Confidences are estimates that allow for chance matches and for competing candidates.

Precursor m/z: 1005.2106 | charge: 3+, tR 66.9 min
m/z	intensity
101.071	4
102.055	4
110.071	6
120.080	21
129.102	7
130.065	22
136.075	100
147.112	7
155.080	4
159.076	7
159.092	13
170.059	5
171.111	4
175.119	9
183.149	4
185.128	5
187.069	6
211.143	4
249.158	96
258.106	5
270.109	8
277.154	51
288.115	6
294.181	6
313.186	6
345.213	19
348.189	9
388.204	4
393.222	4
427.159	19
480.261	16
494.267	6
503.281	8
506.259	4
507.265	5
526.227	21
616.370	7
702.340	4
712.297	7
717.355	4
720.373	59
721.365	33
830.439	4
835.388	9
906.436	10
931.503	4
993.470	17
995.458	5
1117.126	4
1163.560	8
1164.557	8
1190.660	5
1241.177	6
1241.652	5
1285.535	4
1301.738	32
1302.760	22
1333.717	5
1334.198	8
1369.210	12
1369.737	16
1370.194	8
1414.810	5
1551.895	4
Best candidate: YLAGETFTLTDLHHIPAIQYLLGTPTK, probability 90%
Modified residues: none
Formula: C141H217N33O40
Calculated monoisotopic mass: 3012.5961 Da
Error: +4.6 ppm
Explained intensity: 54%
Backbone bonds with an ion: 9 of 26
Neutral mass: 3012.610 Da
Order not shown by the fragments: Y1-L2, G4-H13, P16-L21, G23-T24, P25-T26
Fragment matches: y1 at 147.112, y3 at 345.213, y5 at 503.281, y6 at 616.370, y12 at 1301.738, y13 at 1414.810, y14 at 1551.895, y24++ at 1333.717, y25++ at 1369.210, b2 at 277.154, b3 at 348.189, y1-H2O at 129.102, a2 at 249.158, int. GT at 159.076, int. LG at 171.111, int. IP-CO at 183.149, int. LA at 185.128, int. GE at 187.069, int. IP at 211.143, int. AGE at 258.106, int. GET-H2O at 270.109, int. GET at 288.115, int. AIQ at 313.186, imm Q at 101.071, imm E at 102.055, imm H at 110.071, imm F at 120.080, imm Y at 136.075

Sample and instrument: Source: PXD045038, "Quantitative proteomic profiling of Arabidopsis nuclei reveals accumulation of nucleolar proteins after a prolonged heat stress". Sample organism: Arabidopsis thaliana. Sample conditions: strain: Col-0; material: seedling nuclei; time: 15-day-old seedlings; medium: MS medium with 1% sucrose; extract: nuclear protein extract. The proteins had been digested by trypsin. Spectra were acquired on Q Exactive Plus.